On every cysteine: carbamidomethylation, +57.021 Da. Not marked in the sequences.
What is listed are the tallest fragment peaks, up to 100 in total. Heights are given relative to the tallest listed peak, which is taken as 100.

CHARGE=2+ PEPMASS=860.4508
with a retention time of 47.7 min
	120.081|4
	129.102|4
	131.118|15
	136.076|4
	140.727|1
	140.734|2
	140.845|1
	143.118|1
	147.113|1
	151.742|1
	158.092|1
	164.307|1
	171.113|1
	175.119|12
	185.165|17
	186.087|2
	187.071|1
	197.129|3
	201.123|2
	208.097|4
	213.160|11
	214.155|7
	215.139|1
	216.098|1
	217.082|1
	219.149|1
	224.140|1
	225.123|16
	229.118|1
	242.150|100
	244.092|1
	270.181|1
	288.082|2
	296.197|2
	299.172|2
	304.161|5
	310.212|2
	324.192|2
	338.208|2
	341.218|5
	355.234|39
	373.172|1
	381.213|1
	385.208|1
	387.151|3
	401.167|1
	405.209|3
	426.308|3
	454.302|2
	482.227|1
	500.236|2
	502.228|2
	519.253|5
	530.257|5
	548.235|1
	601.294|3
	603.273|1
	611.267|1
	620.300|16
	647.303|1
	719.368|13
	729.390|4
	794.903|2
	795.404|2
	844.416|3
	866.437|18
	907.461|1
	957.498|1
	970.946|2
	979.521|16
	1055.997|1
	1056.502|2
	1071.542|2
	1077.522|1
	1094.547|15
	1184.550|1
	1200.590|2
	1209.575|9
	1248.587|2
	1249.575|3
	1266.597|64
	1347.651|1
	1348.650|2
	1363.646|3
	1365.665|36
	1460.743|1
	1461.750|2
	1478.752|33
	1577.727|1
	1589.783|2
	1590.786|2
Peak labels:
175.119 → y1+
304.161 → y2+
405.209 → y3+
519.253 → y4+
620.300 → y5+
719.368 → y6+
866.437 → y7+
979.521 → y8+
1094.547 → y9+
1209.575 → y10+
1266.597 → y11+
1365.665 → y12+
1478.752 → y13+
242.150 → b2+
355.234 → b3+
454.302 → b4+
158.092 → y1-NH3+
502.228 → y4-NH3+
603.273 → y5-NH3+
1077.522 → y9-NH3+
1248.587 → y11-H2O+
1249.575 → y11-NH3+
1347.651 → y12-H2O+
1348.650 → y12-NH3+
1460.743 → y13-H2O+
1589.783 → y14-NH3+
794.903 → y14-H2O++
224.140 → b2-H2O+
225.123 → b2-NH3+
338.208 → b3-NH3+
214.155 → a2+
426.308 → a4+
185.165 → int(LV-CO)
201.123 → int(VT)
213.160 → int(LV)
216.098 → int(TN)
229.118 → int(DL)
270.181 → int(LVG)
288.082 → int(GDD)
341.218 → int(QLV)
385.208 → int(LVGD)
387.151 → int(VGDD)
401.167 → int(GDDL)
120.081 → imm F
795.404 → y14-H2O++ isotope
1461.750 → y13-H2O+ isotope
1590.786 → y14-NH3+ isotope
Call: IQLVGDDLFVTNTER 0.99
Mods: none
Molecular formula: C75H122N20O26
Matched intensity: 84%
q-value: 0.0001
Taxon: Thermoclostridium stercorarium

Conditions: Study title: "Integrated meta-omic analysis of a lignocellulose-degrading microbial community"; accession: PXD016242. Protease for the digest: trypsin. MS/MS on Q Exactive, fragmentation by HCD.